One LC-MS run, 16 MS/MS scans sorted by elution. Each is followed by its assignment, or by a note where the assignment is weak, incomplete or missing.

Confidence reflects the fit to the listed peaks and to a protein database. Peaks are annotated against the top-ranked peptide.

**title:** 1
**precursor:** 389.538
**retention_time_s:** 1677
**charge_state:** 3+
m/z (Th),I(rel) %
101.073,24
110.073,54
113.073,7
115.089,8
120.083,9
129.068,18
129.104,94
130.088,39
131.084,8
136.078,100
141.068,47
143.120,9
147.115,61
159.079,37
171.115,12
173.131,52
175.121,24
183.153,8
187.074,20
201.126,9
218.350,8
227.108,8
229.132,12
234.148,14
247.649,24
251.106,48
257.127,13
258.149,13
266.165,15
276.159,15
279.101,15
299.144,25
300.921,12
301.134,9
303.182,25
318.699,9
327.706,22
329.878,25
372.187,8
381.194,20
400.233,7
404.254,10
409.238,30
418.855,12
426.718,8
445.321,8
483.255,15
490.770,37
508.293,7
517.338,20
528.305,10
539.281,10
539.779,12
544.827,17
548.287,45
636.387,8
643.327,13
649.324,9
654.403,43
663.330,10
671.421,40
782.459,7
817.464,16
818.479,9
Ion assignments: H immonium 110.073 | y1-18 129.104 | y1-17 130.088 | Y immonium 136.078 | y1 147.115 | a2 159.079 | b2 187.074 | internal DY-28 251.106 | y2-18 258.149 | internal HK 266.165 | y2 276.159 | internal DY 279.101 | internal YH 301.134 | y5-18^2 318.699 | y5^2 327.706 | y6-18^2 400.233 | y6^2 409.238 | y7^2 490.770 | internal HKLE 508.293 | y4 517.338 | y8-18^2 539.281 | y8-18^2 iso1 539.779 | y8^2 548.287 | y5-18 636.387 | y5 654.403 | y6 817.464
Hits:
1) ADYYHKLEK | 99%

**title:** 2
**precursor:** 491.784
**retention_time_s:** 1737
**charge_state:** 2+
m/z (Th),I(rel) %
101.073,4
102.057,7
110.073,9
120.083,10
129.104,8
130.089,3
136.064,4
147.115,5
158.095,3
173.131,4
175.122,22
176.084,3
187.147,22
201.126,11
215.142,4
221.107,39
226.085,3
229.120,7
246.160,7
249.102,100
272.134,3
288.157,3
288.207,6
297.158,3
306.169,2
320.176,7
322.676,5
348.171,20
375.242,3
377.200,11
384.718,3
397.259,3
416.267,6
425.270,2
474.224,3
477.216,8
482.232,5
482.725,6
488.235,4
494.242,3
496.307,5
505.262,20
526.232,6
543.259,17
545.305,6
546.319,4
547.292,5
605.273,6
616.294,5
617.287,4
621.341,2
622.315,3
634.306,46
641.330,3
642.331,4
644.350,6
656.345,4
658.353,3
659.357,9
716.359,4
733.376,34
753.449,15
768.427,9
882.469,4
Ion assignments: H immonium 110.073 | F immonium 120.083 | y1-18 129.104 | y1-17 130.089 | y1 147.115 | a2 187.147 | b2 215.142 | y6^2 384.718 | y3 397.259 | y6 768.427
Hits:
1) TIFSHHLK | 90%

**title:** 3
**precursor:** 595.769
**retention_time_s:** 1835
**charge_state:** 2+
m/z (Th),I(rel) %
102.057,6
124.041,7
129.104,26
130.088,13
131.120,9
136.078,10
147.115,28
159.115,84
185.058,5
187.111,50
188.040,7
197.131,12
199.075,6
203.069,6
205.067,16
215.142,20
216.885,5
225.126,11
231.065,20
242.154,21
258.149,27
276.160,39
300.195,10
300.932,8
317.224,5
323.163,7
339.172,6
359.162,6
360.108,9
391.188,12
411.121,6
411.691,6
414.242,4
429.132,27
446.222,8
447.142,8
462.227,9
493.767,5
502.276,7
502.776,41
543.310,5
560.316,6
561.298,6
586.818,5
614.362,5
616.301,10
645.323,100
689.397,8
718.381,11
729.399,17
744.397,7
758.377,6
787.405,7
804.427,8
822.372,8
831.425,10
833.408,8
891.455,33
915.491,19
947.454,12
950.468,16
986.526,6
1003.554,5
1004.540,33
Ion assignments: E immonium 102.057 | a2 203.069 | b2 231.065 | y5^2 323.163 | b3 360.108 | b4-18 429.132 | b4 447.142 | y5 645.323 | y6 744.397 | y7 831.425
Hits:
1) DDESVPQNMR | 90%

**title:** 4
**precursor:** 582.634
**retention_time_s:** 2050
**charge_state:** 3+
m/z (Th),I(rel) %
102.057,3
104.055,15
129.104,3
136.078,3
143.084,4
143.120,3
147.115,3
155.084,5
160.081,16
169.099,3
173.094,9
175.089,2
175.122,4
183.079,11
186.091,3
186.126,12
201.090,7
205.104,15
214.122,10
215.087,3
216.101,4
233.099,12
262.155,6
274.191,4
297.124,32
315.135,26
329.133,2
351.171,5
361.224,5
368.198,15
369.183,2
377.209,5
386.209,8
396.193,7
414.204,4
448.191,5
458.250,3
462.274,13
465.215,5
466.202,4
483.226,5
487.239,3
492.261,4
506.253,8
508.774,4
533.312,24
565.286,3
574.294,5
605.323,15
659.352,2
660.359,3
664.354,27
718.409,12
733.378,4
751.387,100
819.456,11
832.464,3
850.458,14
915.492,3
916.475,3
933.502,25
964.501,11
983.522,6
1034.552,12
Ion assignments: y1-18 129.104 | Y immonium 136.078 | b2 143.084 | y1 147.115 | a3 186.126 | b3 214.122 | y8^2 492.261 | y8 983.522
Hits:
1) AAAVADYTPDAYRPHK | 90%
Likely also present: MTNTLVETEK (2+, m/z 583.30): b2 233.099 | y3 377.209 | b4 448.191 | y4 506.253 | y5 605.323 | y6 718.409 | y7 819.456 | y8 933.502 | y9 1034.552

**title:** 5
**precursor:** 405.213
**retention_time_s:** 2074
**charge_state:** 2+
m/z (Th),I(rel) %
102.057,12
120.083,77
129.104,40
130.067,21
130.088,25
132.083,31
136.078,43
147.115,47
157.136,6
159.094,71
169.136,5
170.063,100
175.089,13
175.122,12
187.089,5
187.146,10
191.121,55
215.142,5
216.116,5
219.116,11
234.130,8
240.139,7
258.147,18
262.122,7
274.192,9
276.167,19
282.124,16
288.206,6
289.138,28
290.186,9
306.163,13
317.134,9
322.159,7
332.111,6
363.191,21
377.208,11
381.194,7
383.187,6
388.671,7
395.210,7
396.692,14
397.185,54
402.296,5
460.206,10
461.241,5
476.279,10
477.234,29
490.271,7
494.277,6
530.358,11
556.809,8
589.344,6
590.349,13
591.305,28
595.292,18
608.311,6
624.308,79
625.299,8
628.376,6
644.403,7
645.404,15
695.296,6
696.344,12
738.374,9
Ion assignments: E immonium 102.057 | F immonium 120.083 | y1-18 129.104 | y1-17 130.088 | y1 147.115 | a2 191.121 | b2 219.116 | internal DES 332.111 | parent-17^2 396.692 | y4 476.279 | y5 591.305 | y6 738.374
Hits:
1) AFDESLK | 95%

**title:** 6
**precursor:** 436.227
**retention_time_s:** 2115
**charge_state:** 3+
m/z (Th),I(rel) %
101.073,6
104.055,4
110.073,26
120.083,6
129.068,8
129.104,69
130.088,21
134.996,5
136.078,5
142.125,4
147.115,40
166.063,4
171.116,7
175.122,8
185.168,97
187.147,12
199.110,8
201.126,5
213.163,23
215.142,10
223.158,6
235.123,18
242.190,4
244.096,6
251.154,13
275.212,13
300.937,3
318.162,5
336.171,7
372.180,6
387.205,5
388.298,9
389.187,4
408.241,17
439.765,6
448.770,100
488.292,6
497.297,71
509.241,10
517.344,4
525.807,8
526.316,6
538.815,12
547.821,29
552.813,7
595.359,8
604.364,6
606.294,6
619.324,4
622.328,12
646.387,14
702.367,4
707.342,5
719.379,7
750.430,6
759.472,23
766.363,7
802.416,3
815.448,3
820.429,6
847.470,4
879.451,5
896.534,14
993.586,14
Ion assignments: a2 101.073 | M immonium 104.055 | H immonium 110.073 | b2 129.068 | y1-18 129.104 | y1-17 130.088 | Y immonium 136.078 | y1 147.115 | y2-17 201.126 | y5 619.324 | y6-64 702.367 | y6 766.363 | y7-64 815.448 | y7 879.451
Hits:
1) AGADIIM[Oxidation]TYHAK | 90%
Likely also present: VITPHLEEIKK (3+, m/z 436.27): b2 213.163 | y2 275.212 | y3 388.298 | y4 517.344 | y5 646.387 | y6 759.472 | y7 896.534 | y8 993.586

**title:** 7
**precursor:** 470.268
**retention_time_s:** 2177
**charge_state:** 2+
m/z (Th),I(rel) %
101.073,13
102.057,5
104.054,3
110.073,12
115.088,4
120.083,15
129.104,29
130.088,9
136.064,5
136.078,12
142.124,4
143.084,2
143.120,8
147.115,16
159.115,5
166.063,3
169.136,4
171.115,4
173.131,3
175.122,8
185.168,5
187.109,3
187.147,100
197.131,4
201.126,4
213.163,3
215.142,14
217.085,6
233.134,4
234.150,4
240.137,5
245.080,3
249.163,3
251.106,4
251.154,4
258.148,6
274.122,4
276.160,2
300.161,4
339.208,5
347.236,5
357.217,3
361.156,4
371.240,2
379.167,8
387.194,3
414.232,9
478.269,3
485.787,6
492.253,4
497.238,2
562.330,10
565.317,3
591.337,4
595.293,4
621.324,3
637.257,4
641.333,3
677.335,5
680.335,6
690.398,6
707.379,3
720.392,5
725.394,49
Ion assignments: y1-17 130.088 | Y immonium 136.078 | y1 147.115 | a2 187.147 | b2-18 197.131 | b2 215.142 | y5 562.330 | y6-18 707.379 | y6 725.394
Hits:
1) TLYSLTNK | 80%
2) something unlisted | 20%

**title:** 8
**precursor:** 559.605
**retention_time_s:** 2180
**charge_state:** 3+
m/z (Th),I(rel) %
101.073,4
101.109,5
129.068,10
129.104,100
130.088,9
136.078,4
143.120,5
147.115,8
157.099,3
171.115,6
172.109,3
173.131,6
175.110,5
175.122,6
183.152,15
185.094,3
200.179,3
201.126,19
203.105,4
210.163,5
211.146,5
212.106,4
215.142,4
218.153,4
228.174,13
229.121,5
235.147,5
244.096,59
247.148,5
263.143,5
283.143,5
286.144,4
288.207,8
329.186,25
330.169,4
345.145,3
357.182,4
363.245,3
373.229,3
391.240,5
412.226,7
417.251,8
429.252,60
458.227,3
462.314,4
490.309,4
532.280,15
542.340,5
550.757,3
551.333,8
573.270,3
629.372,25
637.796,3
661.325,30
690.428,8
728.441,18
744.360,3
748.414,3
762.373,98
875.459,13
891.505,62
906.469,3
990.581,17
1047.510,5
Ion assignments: a2 175.110 | y1 175.122 | b2-18 185.094 | b2 203.105 | b3-18 286.144 | y9^2 573.270 | y10^2 637.796
Hits:
1) TTTVEIM[Oxidation]DQQAMHR | 60%
2) TTTVEIMDQQAM[Oxidation]HR | 30%

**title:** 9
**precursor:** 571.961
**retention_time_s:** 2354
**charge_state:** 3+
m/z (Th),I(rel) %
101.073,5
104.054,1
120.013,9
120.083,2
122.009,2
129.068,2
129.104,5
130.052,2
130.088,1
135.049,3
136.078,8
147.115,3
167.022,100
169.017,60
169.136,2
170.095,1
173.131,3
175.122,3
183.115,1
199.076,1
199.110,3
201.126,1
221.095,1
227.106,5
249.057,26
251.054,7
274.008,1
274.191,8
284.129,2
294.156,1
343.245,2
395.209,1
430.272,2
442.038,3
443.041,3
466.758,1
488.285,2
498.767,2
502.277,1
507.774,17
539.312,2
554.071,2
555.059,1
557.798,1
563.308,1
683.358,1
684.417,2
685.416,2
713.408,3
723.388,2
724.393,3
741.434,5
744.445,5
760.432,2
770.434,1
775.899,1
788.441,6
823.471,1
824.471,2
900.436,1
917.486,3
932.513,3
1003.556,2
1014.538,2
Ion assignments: Q immonium 101.073 | M immonium 104.054 | F immonium 120.083 | Y immonium 136.078 | y1 175.122 | b2 221.095 | y9^2 466.758 | y10^2 502.277 | y11-17^2 557.798 | y13^2 683.358 | y7 744.445 | y15^2 775.899 | y9 932.513 | y10 1003.556
Hits:
1) YGQSFQAGMGAEAIKR | 90%

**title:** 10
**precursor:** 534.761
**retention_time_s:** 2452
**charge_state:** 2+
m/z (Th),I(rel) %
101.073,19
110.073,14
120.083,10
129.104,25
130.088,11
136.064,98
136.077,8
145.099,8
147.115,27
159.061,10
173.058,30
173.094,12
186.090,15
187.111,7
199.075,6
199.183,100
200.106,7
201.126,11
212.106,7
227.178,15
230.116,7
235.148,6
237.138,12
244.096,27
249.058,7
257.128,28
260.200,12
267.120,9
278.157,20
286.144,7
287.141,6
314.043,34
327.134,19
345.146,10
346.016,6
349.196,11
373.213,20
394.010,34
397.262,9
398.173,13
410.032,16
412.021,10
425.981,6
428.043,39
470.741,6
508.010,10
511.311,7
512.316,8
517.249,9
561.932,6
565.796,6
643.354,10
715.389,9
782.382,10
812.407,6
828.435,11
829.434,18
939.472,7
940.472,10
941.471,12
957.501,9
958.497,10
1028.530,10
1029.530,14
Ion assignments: F immonium 120.083 | y1-17 130.088 | y1 147.115 | b3 287.141 | y3 373.213 | y6 782.382
Hits:
1) TGQFFDPEK | 90%

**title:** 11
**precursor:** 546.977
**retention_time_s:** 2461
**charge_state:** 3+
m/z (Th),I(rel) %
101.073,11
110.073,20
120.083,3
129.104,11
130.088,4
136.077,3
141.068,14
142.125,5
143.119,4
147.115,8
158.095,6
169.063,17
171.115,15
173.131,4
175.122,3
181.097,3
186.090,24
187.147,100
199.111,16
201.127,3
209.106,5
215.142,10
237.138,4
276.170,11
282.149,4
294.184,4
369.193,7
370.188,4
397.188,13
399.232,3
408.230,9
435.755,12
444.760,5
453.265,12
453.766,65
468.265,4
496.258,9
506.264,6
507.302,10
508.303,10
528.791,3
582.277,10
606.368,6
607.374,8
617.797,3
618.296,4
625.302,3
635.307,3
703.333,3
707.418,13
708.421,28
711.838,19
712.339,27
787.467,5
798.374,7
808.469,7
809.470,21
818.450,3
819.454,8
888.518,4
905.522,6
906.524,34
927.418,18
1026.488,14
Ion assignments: H immonium 110.073 | y1-17 130.088 | y1 147.115 | y3^2 187.147 | b7^2 370.188 | b12-17^2 625.302 | y7 787.467
Hits:
1) KAAEAMHITSPELLK | 85%
2) something unlisted | 15%

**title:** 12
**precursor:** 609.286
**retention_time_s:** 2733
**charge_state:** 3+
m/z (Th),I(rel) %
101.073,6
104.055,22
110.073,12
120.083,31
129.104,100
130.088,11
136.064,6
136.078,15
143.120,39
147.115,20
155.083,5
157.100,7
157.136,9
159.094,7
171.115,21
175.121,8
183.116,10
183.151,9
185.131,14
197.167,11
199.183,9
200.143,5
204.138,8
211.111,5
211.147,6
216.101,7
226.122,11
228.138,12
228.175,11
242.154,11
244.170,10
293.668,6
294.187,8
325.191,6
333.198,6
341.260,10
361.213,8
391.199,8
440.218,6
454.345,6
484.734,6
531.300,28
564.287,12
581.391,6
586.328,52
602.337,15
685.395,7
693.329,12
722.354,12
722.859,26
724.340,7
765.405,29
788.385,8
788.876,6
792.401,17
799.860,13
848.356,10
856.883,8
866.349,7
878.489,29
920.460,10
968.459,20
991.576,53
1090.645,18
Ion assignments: H immonium 110.073 | F immonium 120.083 | Y immonium 136.078 | y1 175.121 | a2 200.143 | b2-17 211.111 | b2 228.138 | y3 391.199 | y8^2 484.734 | y6 724.340 | y13^2 799.860 | y14^2 856.883 | y8 968.459
Hits:
1) LNTNYDHPFAFDTDR | 90%
Likely also present: KVILYAPTWK (2+, m/z 609.88): y1 147.115 | b2 228.175 | y2 333.198 | b3 341.260 | b4 454.345 | y4 531.300 | y5 602.337 | y6 765.405 | y7 878.489 | y8 991.576 | y9 1090.645

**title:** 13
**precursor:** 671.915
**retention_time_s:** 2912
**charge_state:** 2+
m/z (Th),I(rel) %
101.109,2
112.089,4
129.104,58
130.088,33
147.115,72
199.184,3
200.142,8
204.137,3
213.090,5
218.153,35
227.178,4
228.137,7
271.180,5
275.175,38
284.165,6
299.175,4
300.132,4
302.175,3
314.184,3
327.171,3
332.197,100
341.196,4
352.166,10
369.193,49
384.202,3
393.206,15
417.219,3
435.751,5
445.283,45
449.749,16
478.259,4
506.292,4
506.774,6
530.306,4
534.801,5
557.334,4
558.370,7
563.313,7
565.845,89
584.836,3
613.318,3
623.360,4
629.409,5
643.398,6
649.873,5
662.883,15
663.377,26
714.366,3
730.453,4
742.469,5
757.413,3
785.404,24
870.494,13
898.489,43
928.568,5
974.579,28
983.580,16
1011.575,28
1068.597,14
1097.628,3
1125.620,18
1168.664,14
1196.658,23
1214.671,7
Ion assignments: K immonium 101.109 | R-17 immonium 112.089 | y1-18 129.104 | y1-17 130.088 | y1 147.115 | b3-18 284.165 | b3 302.175 | y6 643.398 | y7 742.469 | y9 928.568
Hits:
1) STLLSVVTAARPK | 90%

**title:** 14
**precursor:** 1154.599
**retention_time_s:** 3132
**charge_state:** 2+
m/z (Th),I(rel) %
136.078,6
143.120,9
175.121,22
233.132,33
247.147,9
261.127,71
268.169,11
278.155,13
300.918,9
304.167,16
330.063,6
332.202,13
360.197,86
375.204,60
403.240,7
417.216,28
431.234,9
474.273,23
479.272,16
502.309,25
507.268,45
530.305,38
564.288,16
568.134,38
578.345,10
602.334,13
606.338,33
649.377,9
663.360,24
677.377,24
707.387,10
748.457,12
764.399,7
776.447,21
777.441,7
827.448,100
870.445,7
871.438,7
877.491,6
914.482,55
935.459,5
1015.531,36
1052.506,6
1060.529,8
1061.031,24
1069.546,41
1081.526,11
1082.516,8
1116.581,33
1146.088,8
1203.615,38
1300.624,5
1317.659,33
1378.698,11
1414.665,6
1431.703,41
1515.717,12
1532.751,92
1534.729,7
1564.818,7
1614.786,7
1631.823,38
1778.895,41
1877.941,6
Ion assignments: Y immonium 136.078 | a2 143.120 | y1 175.121 | internal PY-28 233.132 | internal VF 247.147 | internal PY 261.127 | b3 268.169 | y2 304.167 | internal PYV 360.197 | y3 375.204 | a4 403.240 | b4 431.234 | y4 474.273 | a5 502.309 | internal PYVF 507.268 | b5 530.305 | y5 602.334 | internal PYVFV 606.338 | a6 649.377 | b6 677.377 | internal PYVFVT 707.387 | b7 776.447 | y7 827.448 | b8 877.491 | y8 914.482 | y9 1015.531 | y19-17^2 1061.031 | y19^2 1069.546 | y10 1116.581 | parent-17^2 1146.088 | y11 1203.615 | y12-17 1300.624 | y12 1317.659 | y13-17 1414.665 | y13 1431.703 | y14-17 1515.717 | y14 1532.751 | y15-17 1614.786 | y15 1631.823 | y16 1778.895
Hits:
1) GIPYVFVTNNSTTSPQQVAER | 99%

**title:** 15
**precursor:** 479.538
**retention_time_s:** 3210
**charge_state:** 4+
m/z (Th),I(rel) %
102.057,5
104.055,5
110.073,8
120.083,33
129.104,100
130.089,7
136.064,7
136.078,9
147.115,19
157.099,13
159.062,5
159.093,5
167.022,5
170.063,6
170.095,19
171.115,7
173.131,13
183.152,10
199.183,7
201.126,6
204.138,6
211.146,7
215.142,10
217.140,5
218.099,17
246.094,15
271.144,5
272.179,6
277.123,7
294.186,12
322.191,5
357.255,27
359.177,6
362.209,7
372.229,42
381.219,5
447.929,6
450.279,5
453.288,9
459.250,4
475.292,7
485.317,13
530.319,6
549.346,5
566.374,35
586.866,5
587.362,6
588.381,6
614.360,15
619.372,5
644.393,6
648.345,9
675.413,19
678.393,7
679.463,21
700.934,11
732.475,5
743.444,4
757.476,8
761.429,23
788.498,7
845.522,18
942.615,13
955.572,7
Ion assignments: M immonium 104.055 | H immonium 110.073 | a2 129.104 | y1-17 130.089 | Y immonium 136.078 | y1 147.115 | b2 157.099 | b3 271.144 | internal IAH 322.191 | y3 357.255 | internal NMI 359.177 | internal IAHH 459.250 | y11^2 644.393 | y12^2 700.934 | y6 732.475 | y13^2 757.476 | y8 942.615
Hits:
1) GVNMIIAHHPLLYVPIK | 99%
Likely also present: LGISLLGTGK (2+, m/z 479.81): b2 171.115 | y2 204.138 | y4 362.209 | y5 475.292 | y6 588.381 | y7 675.413 | y8 788.498 | y9 845.522

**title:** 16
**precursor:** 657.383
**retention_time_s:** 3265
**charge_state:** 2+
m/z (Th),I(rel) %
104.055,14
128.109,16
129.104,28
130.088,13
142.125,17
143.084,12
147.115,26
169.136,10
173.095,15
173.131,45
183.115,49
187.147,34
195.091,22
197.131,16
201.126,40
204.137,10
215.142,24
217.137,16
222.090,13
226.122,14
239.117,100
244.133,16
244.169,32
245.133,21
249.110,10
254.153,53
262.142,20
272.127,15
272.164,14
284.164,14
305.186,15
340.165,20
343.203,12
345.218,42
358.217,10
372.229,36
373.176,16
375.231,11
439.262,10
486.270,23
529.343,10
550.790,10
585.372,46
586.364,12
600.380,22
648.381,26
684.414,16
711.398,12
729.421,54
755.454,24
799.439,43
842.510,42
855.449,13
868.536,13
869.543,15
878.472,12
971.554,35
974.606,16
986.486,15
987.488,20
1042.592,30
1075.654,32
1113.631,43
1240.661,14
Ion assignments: y1-18 129.104 | y1-17 130.088 | y1 147.115 | a2 173.131 | b2-18 183.115 | b2 201.126 | internal TAA-18 226.122 | internal TAA 244.133 | y2 244.169 | b3-18 254.153 | internal AAE 272.127 | b3 272.164 | b4 343.203 | y3 345.218 | internal TAAE 373.176 | y5 529.343 | y6 600.380 | y7 729.421 | y8 842.510 | y9 971.554 | y10 1042.592 | y11 1113.631
Hits:
1) VTAAEIEAAITPK | 90%
Likely also present: THTYLLPLLDK (2+, m/z 657.39): b2 239.117 | y2 262.142 | b3 340.165 | y3 375.231 | y5 585.372 | y8 974.606 | y9 1075.654

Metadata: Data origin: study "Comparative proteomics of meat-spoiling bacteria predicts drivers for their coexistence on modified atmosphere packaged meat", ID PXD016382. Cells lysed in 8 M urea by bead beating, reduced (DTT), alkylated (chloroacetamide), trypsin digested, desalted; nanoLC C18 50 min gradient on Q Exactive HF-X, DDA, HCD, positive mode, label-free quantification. The digesting enzyme was trypsin. Setup: Q Exactive HF-X, HCD.